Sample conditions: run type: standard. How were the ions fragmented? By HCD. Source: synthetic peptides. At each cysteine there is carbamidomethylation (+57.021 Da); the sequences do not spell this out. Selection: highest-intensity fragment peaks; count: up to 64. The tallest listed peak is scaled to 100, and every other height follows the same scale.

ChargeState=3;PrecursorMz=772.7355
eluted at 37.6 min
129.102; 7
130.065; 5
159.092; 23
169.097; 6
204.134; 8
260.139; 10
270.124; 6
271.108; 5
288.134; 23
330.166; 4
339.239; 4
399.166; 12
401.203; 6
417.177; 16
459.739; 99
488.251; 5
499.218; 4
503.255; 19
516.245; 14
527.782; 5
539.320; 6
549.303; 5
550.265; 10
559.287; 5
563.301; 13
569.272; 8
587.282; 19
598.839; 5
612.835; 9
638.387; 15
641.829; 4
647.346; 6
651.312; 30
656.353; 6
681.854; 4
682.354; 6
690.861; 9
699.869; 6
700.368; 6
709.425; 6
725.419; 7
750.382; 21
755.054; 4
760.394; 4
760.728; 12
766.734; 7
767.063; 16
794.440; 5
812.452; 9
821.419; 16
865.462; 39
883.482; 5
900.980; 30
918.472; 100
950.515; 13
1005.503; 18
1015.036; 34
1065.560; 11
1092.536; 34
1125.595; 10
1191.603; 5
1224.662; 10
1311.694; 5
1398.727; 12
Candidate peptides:
  WTEVAPLKEAVSSPAVTSCVGK (firm)
Molecular formula: C102H166N26O33S
Calculated mass: 2315.1831 Da
Precursor mass error: +0.7 ppm
Cleavages seen: 16 of 21
Stretches of unproven order: P6-L7, K8-E9, S18-V20, G21-K22
Assignments:
129.102; 7 <y1-H2O>
130.065; 5 <n/a>
159.092; 23 <imm W>
169.097; 6 <AP internal>
204.134; 8 <y2>
260.139; 10 <a2>
270.124; 6 <b2-H2O>
271.108; 5 <n/a>
288.134; 23 <b2>
330.166; 4 <TEV internal>
339.239; 4 <PLK internal>
399.166; 12 <b3-H2O>
401.203; 6 <TEVA internal>
417.177; 16 <b3>
459.739; 99 <y9(2+)>
488.251; 5 <a4>
499.218; 4 <n/a>
503.255; 19 <y10(2+)>
516.245; 14 <b4>
527.782; 5 <b9(2+)>
539.320; 6 <PLKEA internal>
549.303; 5 <n/a>
550.265; 10 <y5>
559.287; 5 <a5>
563.301; 13 <b10(2+)>
569.272; 8 <b5-H2O>
587.282; 19 <b5>
598.839; 5 <n/a>
612.835; 9 <b11(2+)>
638.387; 15 <PLKEAV internal>
641.829; 4 <n/a>
647.346; 6 <b12-H2O(2+)>
651.312; 30 <y6>
656.353; 6 <b12(2+)>
681.854; 4 <n/a>
682.354; 6 <n/a>
690.861; 9 <b13-H2O(2+)>
699.869; 6 <b13(2+)>
700.368; 6 <b13(2+) isotope>
709.425; 6 <n/a>
725.419; 7 <n/a>
750.382; 21 <y7>
755.054; 4 <n/a>
760.394; 4 <y15(2+)>
760.728; 12 <n/a>
766.734; 7 <parent-H2O(3+)>
767.063; 16 <parent-NH3(3+)>
794.440; 5 <n/a>
812.452; 9 <n/a>
821.419; 16 <y8>
865.462; 39 <y17(2+)>
883.482; 5 <n/a>
900.980; 30 <y18(2+)>
918.472; 100 <y9>
950.515; 13 <y19(2+)>
1005.503; 18 <y10>
1015.036; 34 <y20(2+)>
1065.560; 11 <y21(2+)>
1092.536; 34 <y11>
1125.595; 10 <b10>
1191.603; 5 <y12>
1224.662; 10 <b11>
1311.694; 5 <b12>
1398.727; 12 <b13>